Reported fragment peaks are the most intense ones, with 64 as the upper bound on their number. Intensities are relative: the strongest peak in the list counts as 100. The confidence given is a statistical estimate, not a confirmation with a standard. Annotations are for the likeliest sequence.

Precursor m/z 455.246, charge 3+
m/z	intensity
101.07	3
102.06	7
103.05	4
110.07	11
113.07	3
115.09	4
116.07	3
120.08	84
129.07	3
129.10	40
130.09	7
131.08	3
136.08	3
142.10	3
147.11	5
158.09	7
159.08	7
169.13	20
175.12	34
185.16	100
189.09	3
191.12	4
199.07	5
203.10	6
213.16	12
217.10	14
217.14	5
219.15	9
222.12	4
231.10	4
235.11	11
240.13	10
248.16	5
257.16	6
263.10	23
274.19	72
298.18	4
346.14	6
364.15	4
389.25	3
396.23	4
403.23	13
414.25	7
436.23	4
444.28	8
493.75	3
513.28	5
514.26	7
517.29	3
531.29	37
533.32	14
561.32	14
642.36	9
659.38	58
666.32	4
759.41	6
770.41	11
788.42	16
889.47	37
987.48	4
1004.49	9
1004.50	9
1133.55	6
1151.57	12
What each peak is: 175.12 = y1 | 274.19 = y2 | 403.23 = y3 | 531.29 = y4 | 659.38 = y5 | 788.42 = y6 | 889.47 = y7 | 1004.50 = y8 | 1151.57 = y9 | 213.16 = b2 | 158.09 = y1-NH3 | 257.16 = y2-NH3 | 513.28 = y4-H2O | 514.26 = y4-NH3 | 642.36 = y5-NH3 | 770.41 = y6-H2O | 436.23 = y7-H2O^2+ | 987.48 = y8-NH3 | 493.75 = y8-H2O^2+ | 1133.55 = y9-H2O | 185.16 = a2 | 203.10 = TE-CO internal | 231.10 = TE internal | 235.11 = FD-CO internal | 263.10 = FD internal | 346.14 = FDT-H2O internal | 364.15 = FDT internal | 101.07 = imm(Q) | 102.06 = imm(E) | 120.08 = imm(F)
Likeliest peptide: LVFDTEKQEVR
Assignment confidence: high, 99%
Modifications: none
Theoretical neutral mass: 1362.7143 Da
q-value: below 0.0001
Protein's organism: Priestia megaterium
Neutral mass: 1362.716 Da

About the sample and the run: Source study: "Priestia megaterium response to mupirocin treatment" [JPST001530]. Organism(s): Priestia megaterium NBRC 15308 = ATCC 14581. Recorded for this sample: strain: NBRC 15308 (ATCC 14581). The digesting enzyme was trypsin. Measured on Q Exactive.